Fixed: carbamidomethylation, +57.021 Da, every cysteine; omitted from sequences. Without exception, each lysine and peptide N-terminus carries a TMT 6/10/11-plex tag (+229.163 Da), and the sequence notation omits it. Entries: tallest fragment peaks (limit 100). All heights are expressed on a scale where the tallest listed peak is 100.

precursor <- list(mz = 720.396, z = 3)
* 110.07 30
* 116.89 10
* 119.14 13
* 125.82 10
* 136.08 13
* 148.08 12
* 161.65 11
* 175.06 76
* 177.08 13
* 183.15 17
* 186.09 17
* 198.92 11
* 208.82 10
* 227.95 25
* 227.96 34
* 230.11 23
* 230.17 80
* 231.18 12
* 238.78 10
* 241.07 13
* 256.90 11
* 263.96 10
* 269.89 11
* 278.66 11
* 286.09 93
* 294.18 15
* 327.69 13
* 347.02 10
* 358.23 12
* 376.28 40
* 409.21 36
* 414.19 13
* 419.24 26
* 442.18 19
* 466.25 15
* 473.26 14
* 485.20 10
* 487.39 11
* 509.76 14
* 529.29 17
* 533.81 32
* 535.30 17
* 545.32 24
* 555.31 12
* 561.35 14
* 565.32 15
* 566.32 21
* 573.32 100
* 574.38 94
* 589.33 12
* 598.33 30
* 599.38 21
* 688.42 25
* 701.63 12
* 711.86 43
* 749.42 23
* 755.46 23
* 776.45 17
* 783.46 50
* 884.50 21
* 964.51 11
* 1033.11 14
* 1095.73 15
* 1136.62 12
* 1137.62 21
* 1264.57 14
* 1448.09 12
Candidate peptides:
#1 ANGTPITQGVDTSNPTK	90%
Modified residues: only the fixed ones
Elemental formula: C86[13C]8H157N23[15N]2O32
Theoretical neutral mass: 2158.1636 Da
Matched intensity: 30%
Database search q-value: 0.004
Order not shown by the fragments: A1-T4, P5-I6, Q8-S13, P15-T16
Matched peaks:
573.32 b4+
574.38 y3+
230.17 intact tag
783.46 b6+
376.28 y1+
688.42 y4+
545.32 a4+
755.46 a6+
884.50 b7+
555.31 b4-H2O+

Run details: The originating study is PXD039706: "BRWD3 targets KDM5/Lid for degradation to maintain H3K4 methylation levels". Taxon: Drosophila melanogaster. Experimental condition: material: embryos; time: 18-24 h after egg laying; extract: anti-HA immunoprecipitation; mixed conditions: BRWD3-HA IP and Oregon-R control IP, 3 replicates each. Peptides were produced with trypsin as the protease. Fragmentation: HCD; instrument: Orbitrap Fusion.